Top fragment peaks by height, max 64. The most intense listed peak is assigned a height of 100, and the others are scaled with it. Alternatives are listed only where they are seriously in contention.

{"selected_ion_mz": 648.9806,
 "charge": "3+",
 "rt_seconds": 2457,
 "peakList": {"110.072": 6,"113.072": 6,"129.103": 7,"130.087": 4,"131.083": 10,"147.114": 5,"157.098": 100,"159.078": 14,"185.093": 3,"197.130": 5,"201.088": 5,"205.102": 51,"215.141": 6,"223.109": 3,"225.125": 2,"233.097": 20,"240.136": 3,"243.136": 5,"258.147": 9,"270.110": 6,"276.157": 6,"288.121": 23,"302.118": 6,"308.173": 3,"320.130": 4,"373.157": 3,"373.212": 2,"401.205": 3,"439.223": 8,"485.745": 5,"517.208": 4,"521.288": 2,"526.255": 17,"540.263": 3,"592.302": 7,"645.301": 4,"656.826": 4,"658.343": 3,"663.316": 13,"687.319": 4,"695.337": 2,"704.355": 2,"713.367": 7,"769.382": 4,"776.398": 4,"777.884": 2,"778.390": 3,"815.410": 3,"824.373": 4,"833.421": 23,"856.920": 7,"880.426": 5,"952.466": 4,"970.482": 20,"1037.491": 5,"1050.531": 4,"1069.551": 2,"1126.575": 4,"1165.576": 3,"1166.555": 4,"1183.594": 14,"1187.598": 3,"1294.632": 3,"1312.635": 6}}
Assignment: TMSAQ[+0.9840]IEGGVHGLHSYEK, high
PTMs: deamidation on Q5; Formula: C83H129N23O29S; Bonds covered: 16 of 17; Protein: Inosine-5'-monophosphate dehydrogenase 1 (IMPDH1, P20839); Residues: 494-511; Protein's organism: Homo sapiens; Order not fixed by the main ion series: T1-M2
Explained peaks: internal GV (157.098), a2 (205.102), internal SAQ[+0.9840] (288.121), y7 (833.421), y8 (970.482), b2 (233.097), y4 (526.255), internal SA (159.078), y11 (1183.594), y5 (663.316), internal SA-CO (131.083), y2-H2O (258.147), y3 (439.223), y16²⁺ (856.920), y11²⁺ (592.302), y13²⁺ (713.367), y1-H2O (129.103), imm H (110.072), b3-H2O (302.118), y12 (1312.635), internal SAQ[+0.9840]-H2O (270.110), internal Q[+0.9840]I-CO (215.141), y2 (276.157), y8²⁺ (485.745), internal Q[+0.9840]I (243.136), y1 (147.114), internal AQ[+0.9840] (201.088), b3 (320.130), y8-H2O (952.466), y10 (1126.575), y12²⁺ (656.826), y1-NH3 (130.087), y5-H2O (645.301), internal HSYE (517.208), y14-NH3²⁺ (769.382), y6 (776.398), y12-H2O (1294.632), internal SAQ[+0.9840]I (401.205), y11-H2O (1165.576), b4-H2O (373.157), internal HGL (308.173), y7-H2O (815.410), y14²⁺ M+1 (778.390), y9 (1069.551), y14²⁺ (777.884), y13-H2O²⁺ (704.355)

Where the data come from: Organism: Homo sapiens. The protease here was trypsin. The peptide ions were fragmented by HCD.